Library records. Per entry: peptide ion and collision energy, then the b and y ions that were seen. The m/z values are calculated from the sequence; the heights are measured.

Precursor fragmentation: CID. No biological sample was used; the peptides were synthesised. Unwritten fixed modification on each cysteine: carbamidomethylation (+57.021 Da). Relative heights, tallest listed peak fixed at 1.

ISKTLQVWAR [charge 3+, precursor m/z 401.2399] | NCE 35
#1 (175.1190,0.01) y1
#2 (201.1234,0.06) b2
#3 (216.6213,0.06) y3++
#4 (246.1561,0.08) y2
#5 (266.1555,0.06) y4++
#6 (272.1787,0.01) b5++
#7 (329.2183,0.02) b3
#8 (330.1848,0.03) y5++
#9 (336.2080,0.15) b6++
#10 (385.7422,0.09) b7++
#11 (386.7269,0.02) y6++
#12 (430.2660,0.01) b4
#13 (432.2354,0.34) y3
#14 (437.2507,0.01) y7++
#15 (478.7818,0.01) b8++
#16 (501.2982,0.27) y8++
#17 (514.3004,0.01) b9++
#18 (531.3038,0.25) y4
#19 (543.3501,0.02) b5
#20 (544.8142,1.00) y9++
#21 (659.3624,0.01) y5
#22 (671.4086,0.08) b6
#23 (770.4771,0.03) b7
#24 (772.4464,0.01) y6
#25 (873.4941,0.02) y7

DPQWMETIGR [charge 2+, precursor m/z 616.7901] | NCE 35
#1 (175.1190,0.06) y1
#2 (213.0870,0.05) b2
#3 (232.1404,0.17) y2
#4 (288.1610,0.09) y5++
#5 (341.1456,0.14) b3
#6 (345.2245,0.15) y3
#7 (353.6812,0.03) y6++
#8 (446.2722,0.39) y4
#9 (510.7502,0.33) y8++
#10 (527.2249,0.58) b4
#11 (559.2766,0.79) y9++
#12 (575.3148,0.58) y5
#13 (658.2654,0.30) b5
#14 (706.3552,1.00) y6
#15 (787.3079,0.21) b6
#16 (888.3557,0.09) b7
#17 (892.4346,0.75) y7
#18 (1001.4397,0.09) b8
#19 (1020.4931,0.09) y8
#20 (1058.4612,0.14) b9
#21 (1117.5459,0.01) y9

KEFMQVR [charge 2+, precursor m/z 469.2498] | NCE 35
#1 (175.1190,0.06) y1
#2 (258.1448,0.03) b2
#3 (267.1469,0.01) y4++
#4 (274.1874,0.03) y2
#5 (332.6598,0.01) b5++
#6 (340.6811,0.01) y5++
#7 (402.2459,0.08) y3
#8 (405.2024,0.04) y6++
#9 (405.2133,0.04) b3
#10 (533.2864,0.13) y4
#11 (536.2537,0.02) b4
#12 (664.3123,0.01) b5
#13 (680.3549,0.85) y5
#14 (763.3807,0.05) b6
#15 (809.3975,1.00) y6

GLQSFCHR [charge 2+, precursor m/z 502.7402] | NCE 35
#1 (171.1128,0.10) b2
#2 (175.1190,0.07) y1
#3 (299.1714,0.07) b3
#4 (310.1421,0.01) y4++
#5 (312.1779,0.13) y2
#6 (353.6581,0.03) y5++
#7 (386.2034,0.09) b4
#8 (417.6874,0.37) y6++
#9 (472.2085,0.34) y3
#10 (474.2294,0.09) y7++
#11 (533.2719,0.02) b5
#12 (619.2769,0.35) y4
#13 (693.3025,0.01) b6
#14 (706.3090,1.00) y5
#15 (830.3614,0.09) b7
#16 (834.3676,0.25) y6
#17 (947.4516,0.01) y7

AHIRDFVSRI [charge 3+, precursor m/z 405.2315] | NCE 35
#1 (132.1019,0.01) y1
#2 (209.1033,0.24) b2
#3 (237.6554,0.01) y4++
#4 (239.6479,0.02) b4++
#5 (288.2030,0.01) y2
#6 (297.1613,0.12) b5++
#7 (311.1896,0.01) y5++
#8 (322.1874,0.03) b3
#9 (368.7030,0.01) y6++
#10 (370.6956,0.08) b6++
#11 (375.2350,0.12) y3
#12 (420.2298,0.04) b7++
#13 (446.7536,0.15) y7++
#14 (463.7458,0.01) b8++
#15 (474.3035,0.07) y4
#16 (478.2885,0.01) b4
#17 (503.2956,1.00) y8++
#18 (541.7963,0.01) b9++
#19 (571.8251,0.09) y9++
#20 (593.3154,0.01) b5
#21 (621.3719,0.05) y5
#22 (736.3988,0.01) y6
#23 (740.3839,0.01) b6
#24 (839.4523,0.01) b7

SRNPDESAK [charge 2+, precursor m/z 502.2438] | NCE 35
#1 (147.1128,0.05) y1
#2 (218.1499,0.06) y2
#3 (228.1217,0.03) b4++
#4 (244.1404,0.07) b2
#5 (275.1294,0.01) y5++
#6 (305.1819,0.24) y3
#7 (350.1565,0.01) b6++
#8 (358.1833,0.11) b3
#9 (380.6772,0.02) y7++
#10 (393.6725,0.03) b7++
#11 (429.1910,0.06) b8++
#12 (434.2245,0.68) y4
#13 (455.2361,0.02) b4
#14 (549.2515,0.03) y5
#15 (570.2631,1.00) b5
#16 (646.3043,0.14) y6
#17 (699.3057,0.34) b6
#18 (760.3472,0.17) y7
#19 (786.3376,0.14) b7
#20 (857.3748,0.49) b8
#21 (916.4483,0.01) y8

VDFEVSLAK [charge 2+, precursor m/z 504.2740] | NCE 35
#1 (147.1128,0.01) y1
#2 (215.1026,0.25) b2
#3 (218.1499,0.02) y2
#4 (259.1708,0.01) y5++
#5 (331.2340,0.02) y3
#6 (362.1711,0.06) b3
#7 (397.2263,0.20) y7++
#8 (418.2660,0.19) y4
#9 (454.7398,0.01) y8++
#10 (491.2137,0.10) b4
#11 (517.3344,0.22) y5
#12 (590.2820,0.08) b5
#13 (646.3770,0.22) y6
#14 (677.3141,0.01) b6
#15 (790.3981,0.02) b7
#16 (793.4454,1.00) y7
#17 (861.4352,0.03) b8
#18 (908.4724,0.14) y8

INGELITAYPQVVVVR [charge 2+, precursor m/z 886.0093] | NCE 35
#1 (274.1874,0.01) y2
#2 (285.1557,0.01) b3
#3 (373.2558,0.05) y3
#4 (414.1983,0.06) b4
#5 (472.3242,0.06) y4
#6 (480.2873,0.01) y8++
#7 (527.2824,0.08) b5
#8 (566.3297,0.01) y10++
#9 (571.3926,0.02) y5
#10 (640.3665,0.10) b6
#11 (679.4138,0.01) y12++
#12 (699.4512,0.07) y6
#13 (741.4141,0.04) b7
#14 (772.4457,0.04) y14++
#15 (796.5040,0.87) y7
#16 (812.4512,0.24) b8
#17 (829.4672,0.02) y15++
#18 (959.5673,1.00) y8
#19 (975.5146,0.22) b9
#20 (1030.6044,0.35) y9
#21 (1072.5674,0.01) b10
#22 (1131.6521,0.81) y10
#23 (1200.6259,0.01) b11
#24 (1244.7361,0.23) y11
#25 (1299.6943,0.04) b12
#26 (1357.8202,0.07) y12
#27 (1398.7627,0.05) b13
#28 (1486.8628,0.01) y13
#29 (1497.8312,0.02) b14
#30 (1543.8843,0.01) y14
#31 (1596.8995,0.02) b15
#32 (1657.9271,0.01) y15

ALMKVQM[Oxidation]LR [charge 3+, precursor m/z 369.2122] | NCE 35
#1 (144.6051,0.01) y2++
#2 (175.1190,0.04) y1
#3 (185.1284,1.00) b2
#4 (218.1228,0.01) y3++
#5 (222.6356,0.01) b4++
#6 (272.1698,0.01) b5++
#7 (282.1521,0.01) y4++
#8 (288.2030,0.11) y2
#9 (316.1689,0.31) b3
#10 (331.6863,0.02) y5++
#11 (336.1991,0.02) b6++
#12 (395.7338,0.33) y6++
#13 (409.7168,0.03) b7++
#14 (435.2384,0.04) y3
#15 (444.2639,0.02) b4
#16 (461.2541,0.15) y7++
#17 (466.2588,0.01) b8++
#18 (517.7961,0.49) y8++
#19 (543.3323,0.01) b5
#20 (563.2970,0.01) y4
#21 (662.3654,0.05) y5
#22 (671.3909,0.01) b6
#23 (790.4604,0.01) y6
#24 (818.4263,0.01) b7

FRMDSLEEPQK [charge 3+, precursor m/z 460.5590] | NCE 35
#1 (147.1128,0.05) y1
#2 (186.6157,0.02) y3++
#3 (218.1123,0.01) b3++
#4 (251.1370,0.03) y4++
#5 (275.6258,0.02) b4++
#6 (304.1768,0.01) b2
#7 (315.6583,0.13) y5++
#8 (319.1418,0.07) b5++
#9 (372.2003,0.38) y6++
#10 (372.2242,0.38) y3
#11 (375.6838,0.60) b6++
#12 (415.7163,0.74) y7++
#13 (435.2173,0.02) b3
#14 (440.2051,0.47) b7++
#15 (473.2298,0.01) y8++
#16 (501.2667,0.34) y4
#17 (504.7264,0.16) b8++
#18 (538.7501,0.01) y9++
#19 (550.2442,0.07) b4
#20 (553.2527,0.02) b9++
#21 (617.2820,0.28) b10++
#22 (630.3093,1.00) y5
#23 (637.2762,0.17) b5
#24 (743.3934,0.04) y6
#25 (750.3604,0.17) b6
#26 (830.4254,0.01) y7
#27 (879.4029,0.03) b7
#28 (1008.4455,0.02) b8
#29 (1105.4983,0.01) b9

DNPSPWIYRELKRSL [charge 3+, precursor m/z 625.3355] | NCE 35
#1 (188.1212,0.01) y3++
#2 (219.1339,0.01) y2
#3 (230.0771,0.03) b2
#4 (252.1686,0.01) y4++
#5 (308.7107,0.01) y5++
#6 (327.1299,0.01) b3
#7 (373.2320,0.01) y6++
#8 (375.2350,0.01) y3
#9 (414.1619,0.01) b4
#10 (451.2825,0.01) y7++
#11 (503.3300,0.02) y4
#12 (511.2147,0.03) b5
#13 (532.8142,0.03) y8++
#14 (565.2749,0.01) b9++
#15 (589.3562,0.04) y9++
#16 (616.4141,0.04) y5
#17 (629.7962,0.01) b10++
#18 (682.3959,0.02) y10++
#19 (686.3383,0.01) b11++
#20 (697.2940,0.01) b6
#21 (730.9222,0.34) y11++
#22 (745.4567,0.01) y6
#23 (750.3857,0.01) b12++
#24 (774.4383,0.12) y12++
#25 (810.3781,0.01) b7
#26 (822.9647,1.00) y13++
#27 (828.4363,0.02) b13++
#28 (871.9523,0.02) b14++
#29 (901.5578,0.01) y7
#30 (973.4414,0.01) b8
#31 (1064.6211,0.01) y8
#32 (1129.5425,0.01) b9
#33 (1177.7052,0.01) y9
#34 (1258.5851,0.01) b10
#35 (1460.8373,0.01) y11